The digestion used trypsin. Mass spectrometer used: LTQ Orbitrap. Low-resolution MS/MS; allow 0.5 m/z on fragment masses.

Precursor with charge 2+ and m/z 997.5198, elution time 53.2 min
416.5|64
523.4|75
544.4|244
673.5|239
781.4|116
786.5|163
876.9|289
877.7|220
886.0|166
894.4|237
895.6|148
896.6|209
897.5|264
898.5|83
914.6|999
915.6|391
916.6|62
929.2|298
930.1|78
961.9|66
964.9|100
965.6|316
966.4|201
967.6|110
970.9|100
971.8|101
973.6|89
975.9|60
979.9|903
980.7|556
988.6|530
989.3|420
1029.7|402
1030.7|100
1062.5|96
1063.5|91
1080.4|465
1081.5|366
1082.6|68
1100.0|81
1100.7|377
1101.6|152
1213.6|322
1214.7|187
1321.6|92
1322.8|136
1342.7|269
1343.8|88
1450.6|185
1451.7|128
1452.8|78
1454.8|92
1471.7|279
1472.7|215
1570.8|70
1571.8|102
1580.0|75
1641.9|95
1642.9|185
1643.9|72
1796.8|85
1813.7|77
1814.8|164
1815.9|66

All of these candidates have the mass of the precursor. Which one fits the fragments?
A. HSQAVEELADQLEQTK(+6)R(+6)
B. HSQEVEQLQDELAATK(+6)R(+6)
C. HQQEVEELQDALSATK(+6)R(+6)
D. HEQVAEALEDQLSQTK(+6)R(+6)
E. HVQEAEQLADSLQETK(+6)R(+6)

HSQAVEELADQLEQTK(+6)R(+6), option A. The b and y ion matches total 21 for A, 5 for B, 5 for C, 5 for D and 7 for E.

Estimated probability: 0.99
Assigned peaks:
y3 416.5
y4 544.4
y5 673.5
y6 786.5
y7 914.6
y8 1029.7
y9 1100.7
y10 1213.6
y11 1342.7
y12 1471.7
y13 1570.8
y14 1641.9
y16++ 929.2
b5 523.4
b7 781.4
b8 894.4
b9 965.6
b10 1080.4
b12 1321.6
b13 1450.6
b16 1813.7
y7-H2O 896.6
y7-NH3 897.5
y12-NH3 1454.8
b10-H2O 1062.5
b16-NH3 1796.8
parent-H2O++ 988.6
b8 isotope 895.6
y7-NH3 isotope 898.5
y7 isotope 915.6
b9 isotope 966.4
y8 isotope 1030.7
b10 isotope 1081.5
y9 isotope 1101.6
y10 isotope 1214.7
y11 isotope 1343.8
b13 isotope 1451.7
y12 isotope 1472.7